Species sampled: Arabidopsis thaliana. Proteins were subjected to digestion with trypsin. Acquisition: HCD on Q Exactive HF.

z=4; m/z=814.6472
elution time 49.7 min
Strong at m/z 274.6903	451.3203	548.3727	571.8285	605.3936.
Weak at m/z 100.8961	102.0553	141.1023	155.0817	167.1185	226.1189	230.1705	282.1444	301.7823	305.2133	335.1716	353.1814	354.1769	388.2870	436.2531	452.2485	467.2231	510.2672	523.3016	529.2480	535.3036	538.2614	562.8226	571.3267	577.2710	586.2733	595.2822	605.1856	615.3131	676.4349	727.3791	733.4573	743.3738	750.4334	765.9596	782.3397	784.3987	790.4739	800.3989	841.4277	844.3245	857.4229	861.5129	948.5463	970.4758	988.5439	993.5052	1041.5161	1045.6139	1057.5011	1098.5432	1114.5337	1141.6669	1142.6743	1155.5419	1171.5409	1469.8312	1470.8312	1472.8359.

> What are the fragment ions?
102.0553  imm(E)
155.0817  GP internal
226.1189  GPA internal
274.6903  y2++
282.1444  PPS internal
305.2133  tag ion
353.1814  PPSA internal
354.1769  PAAGG internal
451.3203  y1
452.2485  b1
467.2231  PPSAGG internal
523.3016  y9++
548.3727  y2
562.8226  y10-H2O++
571.8285  y10++
605.3936  y3
615.3131  b2
676.4349  y4
733.4573  y5
743.3738  b3
790.4739  y6
800.3989  b4
857.4229  b5
861.5129  y7
948.5463  y8
993.5052  b7-CH4SO
1045.6139  y9
1057.5011  b7
1114.5337  b8
1171.5409  b9

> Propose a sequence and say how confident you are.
{"[TMTpro]-M[Oxidation]YQGGEAGGPAAGGMDEDVPPSAGGAGPK[TMTpro]": 0.98}

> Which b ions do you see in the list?
b1, b2, b3, b4, b5, b7, b8 and b9.

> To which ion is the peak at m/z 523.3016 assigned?
mz=523.3016; ion=y9++; description=the last 9 residues (PSAGGAGPK), charge 2+